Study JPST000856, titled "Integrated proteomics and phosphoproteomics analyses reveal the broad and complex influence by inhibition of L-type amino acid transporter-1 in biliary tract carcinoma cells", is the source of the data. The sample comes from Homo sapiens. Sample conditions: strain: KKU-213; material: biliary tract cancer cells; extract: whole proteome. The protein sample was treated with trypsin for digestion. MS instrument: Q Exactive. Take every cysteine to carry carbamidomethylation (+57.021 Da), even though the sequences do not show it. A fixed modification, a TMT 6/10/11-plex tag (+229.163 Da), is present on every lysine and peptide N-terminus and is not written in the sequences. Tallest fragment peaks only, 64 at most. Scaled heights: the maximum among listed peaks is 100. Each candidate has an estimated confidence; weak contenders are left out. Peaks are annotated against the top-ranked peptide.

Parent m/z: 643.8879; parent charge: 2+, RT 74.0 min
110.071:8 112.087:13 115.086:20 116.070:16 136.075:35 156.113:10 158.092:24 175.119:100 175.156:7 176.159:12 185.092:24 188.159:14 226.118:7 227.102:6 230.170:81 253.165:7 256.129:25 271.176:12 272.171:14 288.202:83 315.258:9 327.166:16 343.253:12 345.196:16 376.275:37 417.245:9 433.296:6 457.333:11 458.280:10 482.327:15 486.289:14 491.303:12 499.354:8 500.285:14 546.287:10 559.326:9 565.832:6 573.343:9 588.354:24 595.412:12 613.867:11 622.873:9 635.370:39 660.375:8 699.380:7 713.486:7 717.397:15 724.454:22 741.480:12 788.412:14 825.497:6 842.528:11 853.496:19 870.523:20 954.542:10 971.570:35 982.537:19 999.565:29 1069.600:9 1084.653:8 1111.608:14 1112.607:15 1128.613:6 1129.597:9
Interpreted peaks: y1 (175.119); y2 (288.202); y3 (417.245); y4 (546.287); y6 (788.412); b1 (343.253); b2 (499.354); b4 (741.480); b5 (870.523); b6 (999.565); b6^2+ (500.285); y1-NH3 (158.092); y2-NH3 (271.176); b2-NH3 (482.327); b3-NH3 (595.412); b4-NH3 (724.454); b5-NH3 (853.496); b6-NH3 (982.537); a1 (315.258); a4 (713.486); a5 (842.528); a6 (971.570); parent-NH3^2+ (635.370); imm. R-NH3 (112.087); intact tag (230.170)
Putative IDs: {"LRIEEEIR": "99%"}
Modified residues: only the fixed ones | Calculated monoisotopic mass: 1285.7557 Da | Backbone bonds with an ion: 6 of 7 | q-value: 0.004 | Source protein: Plectin (PLEC, Q15149) | Taxon: Homo sapiens | Observed mass: 1285.761 Da | Stretches of unproven order: I3-E4